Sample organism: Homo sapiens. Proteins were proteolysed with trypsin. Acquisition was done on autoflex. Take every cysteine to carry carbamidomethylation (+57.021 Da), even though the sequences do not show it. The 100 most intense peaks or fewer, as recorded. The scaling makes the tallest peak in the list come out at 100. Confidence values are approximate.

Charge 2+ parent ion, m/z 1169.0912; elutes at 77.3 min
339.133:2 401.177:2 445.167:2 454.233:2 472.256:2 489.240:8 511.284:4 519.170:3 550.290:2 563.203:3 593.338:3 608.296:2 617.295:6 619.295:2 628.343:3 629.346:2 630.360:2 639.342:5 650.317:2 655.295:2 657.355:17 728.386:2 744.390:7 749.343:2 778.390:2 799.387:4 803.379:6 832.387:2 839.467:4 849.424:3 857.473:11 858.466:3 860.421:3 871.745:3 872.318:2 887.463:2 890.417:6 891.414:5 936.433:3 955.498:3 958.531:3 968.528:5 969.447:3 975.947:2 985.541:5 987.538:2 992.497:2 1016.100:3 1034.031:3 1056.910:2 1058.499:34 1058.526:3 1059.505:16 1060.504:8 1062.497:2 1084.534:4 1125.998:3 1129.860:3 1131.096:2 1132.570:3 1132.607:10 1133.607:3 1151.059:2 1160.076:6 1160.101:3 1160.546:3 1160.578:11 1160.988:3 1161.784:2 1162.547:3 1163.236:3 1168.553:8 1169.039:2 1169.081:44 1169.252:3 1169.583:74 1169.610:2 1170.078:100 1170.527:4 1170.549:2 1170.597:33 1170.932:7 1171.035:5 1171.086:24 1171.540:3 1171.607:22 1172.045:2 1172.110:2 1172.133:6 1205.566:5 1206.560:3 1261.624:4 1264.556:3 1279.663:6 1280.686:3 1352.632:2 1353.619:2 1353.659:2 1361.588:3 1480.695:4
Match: VATGTNLSLQFFPASWQGEQR (secure)
Modifications: none | Molecular formula: C105H157N29O32 | Monoisotopic mass: 2336.1549 Da | Precursor mass error: +5.5 ppm | Matched intensity: 59% | Backbone bonds with an ion: 10 of 20 | From protein: Core-binding factor subunit beta (CBFB, Q13951) | Residues: 58-78 | Organism: Homo sapiens
Ion assignments: [(489.24, "y4"), (617.30, "y5"), (639.34, "b7-H2O"), (657.36, "b7"), (744.39, "b8"), (803.38, "y6"), (832.39, "y14-NH3²⁺"), (839.47, "b9-H2O"), (857.47, "b9"), (890.42, "y7"), (891.41, "y7 isotope"), (985.54, "b10"), (1058.50, "y9"), (1059.51, "y9 isotope"), (1060.50, "y9 2nd isotope"), (1132.61, "b11"), (1133.61, "b11 isotope"), (1160.08, "precursor-H2O²⁺"), (1160.58, "precursor-NH3²⁺"), (1169.08, "precursor²⁺"), (1169.58, "precursor²⁺ isotope"), (1170.08, "precursor²⁺ 2nd isotope"), (1205.57, "y10"), (1206.56, "y10 isotope"), (1279.66, "b12"), (1352.63, "y11"), (1480.70, "y12")]